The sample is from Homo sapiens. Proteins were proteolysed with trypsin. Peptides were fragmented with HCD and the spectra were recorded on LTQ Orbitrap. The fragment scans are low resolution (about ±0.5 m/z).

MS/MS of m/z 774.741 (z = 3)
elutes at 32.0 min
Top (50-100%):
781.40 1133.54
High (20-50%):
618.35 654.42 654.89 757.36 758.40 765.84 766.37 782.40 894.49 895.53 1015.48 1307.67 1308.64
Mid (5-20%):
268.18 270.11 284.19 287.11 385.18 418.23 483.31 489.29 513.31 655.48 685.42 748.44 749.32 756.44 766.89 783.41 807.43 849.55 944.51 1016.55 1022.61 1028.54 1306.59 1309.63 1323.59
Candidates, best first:
#1 APVSQAAKFDPSTKIYEISNR, high
Modifications: none; Molecular formula: C103H164N28O33; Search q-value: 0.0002; Protein match: Exosome complex component 10 (EXOSC10, Q01780); Protein positions: 703-723; Organism: Homo sapiens; Observed mass: 2321.201 Da
Labelled peaks:
489.29 → y4
618.35 → y5 +E
781.40 → y6 +Y
894.49 → y7 +I
1022.61 → y8 +K
1307.67 → y11 +PST
654.42 → y11(2+)
849.55 → y14(2+) +KFD
268.18 → b3 +APV
483.31 → b5 +SQ
1015.48 → b10
782.40 → y6+i
895.53 → y7+i
1016.55 → b10+i
1308.64 → y11+i